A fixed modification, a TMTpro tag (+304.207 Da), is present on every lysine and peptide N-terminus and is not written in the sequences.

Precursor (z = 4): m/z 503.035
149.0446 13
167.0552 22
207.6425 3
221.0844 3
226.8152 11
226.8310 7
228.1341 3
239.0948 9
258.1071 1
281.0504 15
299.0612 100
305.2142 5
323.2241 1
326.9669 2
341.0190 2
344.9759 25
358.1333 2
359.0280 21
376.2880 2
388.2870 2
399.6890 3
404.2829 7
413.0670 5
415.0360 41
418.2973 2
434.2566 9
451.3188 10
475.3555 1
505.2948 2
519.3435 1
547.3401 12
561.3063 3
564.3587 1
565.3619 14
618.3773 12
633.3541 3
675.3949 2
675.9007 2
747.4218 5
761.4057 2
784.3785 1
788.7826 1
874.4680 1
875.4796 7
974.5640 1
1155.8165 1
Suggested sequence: ELAEQVQDNINK
Estimated probability: 99%
Modified residues: only the fixed ones | Backbone bonds with an ion: 7 of 11 | Order not shown by the fragments: V6-I10
Assignments:
305.2142 → cleaved tag
434.2566 → b1
451.3188 → y1
519.3435 → a2
547.3401 → b2
565.3619 → y2
618.3773 → b3
747.4218 → b4
875.4796 → b5

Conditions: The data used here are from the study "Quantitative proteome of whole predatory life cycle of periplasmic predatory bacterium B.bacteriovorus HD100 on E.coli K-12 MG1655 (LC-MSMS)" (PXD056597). The biological source of the sample is Bdellovibrio bacteriovorus HD100. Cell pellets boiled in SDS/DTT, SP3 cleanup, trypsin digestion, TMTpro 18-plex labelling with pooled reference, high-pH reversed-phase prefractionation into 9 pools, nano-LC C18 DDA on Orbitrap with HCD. The sample: strain: HD100 and K-12 MG1655; material: cell pellet; genotype: wild type; medium: Ca/HEPES buffer. Digest: trypsin. Measurements were performed with Orbitrap Fusion Lumos as the instrument.